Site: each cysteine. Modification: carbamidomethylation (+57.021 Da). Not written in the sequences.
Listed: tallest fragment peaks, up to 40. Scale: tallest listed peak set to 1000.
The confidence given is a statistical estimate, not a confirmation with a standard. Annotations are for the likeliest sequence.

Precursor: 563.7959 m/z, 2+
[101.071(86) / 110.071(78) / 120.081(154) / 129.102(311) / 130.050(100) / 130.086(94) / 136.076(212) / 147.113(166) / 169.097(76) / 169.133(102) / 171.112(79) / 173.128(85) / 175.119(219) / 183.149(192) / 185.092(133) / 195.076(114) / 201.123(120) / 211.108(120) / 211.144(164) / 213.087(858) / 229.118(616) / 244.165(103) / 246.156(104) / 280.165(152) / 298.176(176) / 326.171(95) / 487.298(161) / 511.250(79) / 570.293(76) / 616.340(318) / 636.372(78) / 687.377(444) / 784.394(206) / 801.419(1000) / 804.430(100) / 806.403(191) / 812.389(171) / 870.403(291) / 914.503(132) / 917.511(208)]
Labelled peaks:
* 175.119 = y1
* 246.156 = y2
* 487.298 = y4
* 616.340 = y5
* 687.377 = y6
* 801.419 = y7
* 914.503 = y8
* 213.087 = b2
* 326.171 = b3
* 511.250 = b5
* 784.394 = y7-NH3
* 195.076 = b2-H2O
* 185.092 = a2
* 298.176 = a3
* 171.112 = int. GI
* 101.071 = imm. Q
Putative IDs:
1. (+26)-EGINAEQLAR (confidence 0.85)
PTMs: an acetaldehyde adduct on the N-terminus; Calculated monoisotopic mass: 1125.5778 Da; Share of listed intensity explained: 52%; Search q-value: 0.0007; Residues whose order the peaks leave open: E1-G2, Q7-L8

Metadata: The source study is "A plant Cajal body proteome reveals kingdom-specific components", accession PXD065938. Sample origin: Nicotiana benthamiana. Sample conditions: material: leaf nuclear fractions and isolated Cajal bodies; extract: fluorescence-activated sorted nuclei and particles, crosslink reversed; method: label-free, Orbitrap Exploris 480, top20 HCD; pooled peak list. The proteins had been digested by trypsin. Multiply charged fragments may be listed at their singly charged m/z, since the data were charge-deconvoluted.